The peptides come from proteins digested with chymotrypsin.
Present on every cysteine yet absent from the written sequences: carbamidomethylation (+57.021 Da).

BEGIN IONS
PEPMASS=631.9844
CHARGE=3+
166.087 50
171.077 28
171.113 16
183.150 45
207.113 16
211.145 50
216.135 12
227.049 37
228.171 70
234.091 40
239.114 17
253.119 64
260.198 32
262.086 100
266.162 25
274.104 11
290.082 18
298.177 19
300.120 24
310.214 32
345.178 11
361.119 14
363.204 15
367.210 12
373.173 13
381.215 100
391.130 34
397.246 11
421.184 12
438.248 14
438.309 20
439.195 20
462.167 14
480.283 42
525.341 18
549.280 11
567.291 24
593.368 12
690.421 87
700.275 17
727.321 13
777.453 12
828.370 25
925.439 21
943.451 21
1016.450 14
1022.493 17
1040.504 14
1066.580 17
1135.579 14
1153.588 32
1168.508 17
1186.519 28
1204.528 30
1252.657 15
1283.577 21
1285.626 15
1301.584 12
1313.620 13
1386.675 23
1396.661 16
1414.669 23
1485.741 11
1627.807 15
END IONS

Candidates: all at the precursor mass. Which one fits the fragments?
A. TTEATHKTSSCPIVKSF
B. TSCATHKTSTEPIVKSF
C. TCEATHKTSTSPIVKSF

C
Series b and y, matched ions: 9 for A, 9 for B and 17 for C.

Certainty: near certain, 99%
Assignments: y_1 = 166.087, y_2 = 253.119, y_3 = 381.215, y_4 = 480.283, y_5 = 593.368, y_6 = 690.421, y_7 = 777.453, y_10 = 1066.580, b_2 = 262.086, b_3 = 391.130, b_4 = 462.167, b_6 = 700.275, b_7 = 828.370, b_9 = 1016.450, b_11 = 1204.528, b_12 = 1301.584, b_13 = 1414.669, y_3-H2O = 363.204, b_11-H2O = 1186.519, b_12-H2O = 1283.577, b_13-H2O = 1396.661, a_2 = 234.091, a_13 = 1386.675, PI-CO internal = 183.150, PI internal = 211.145, KS internal = 216.135, VK internal = 228.171, TH internal = 239.114, HK internal = 266.162, CE internal = 290.082, SPI internal = 298.177, PIV internal = 310.214, CEA internal = 361.119, THK internal = 367.210, STSP internal = 373.173, SPIV internal = 397.246, ATHK internal = 438.248, PIVK internal = 438.309, EATH internal = 439.195, PIVKS internal = 525.341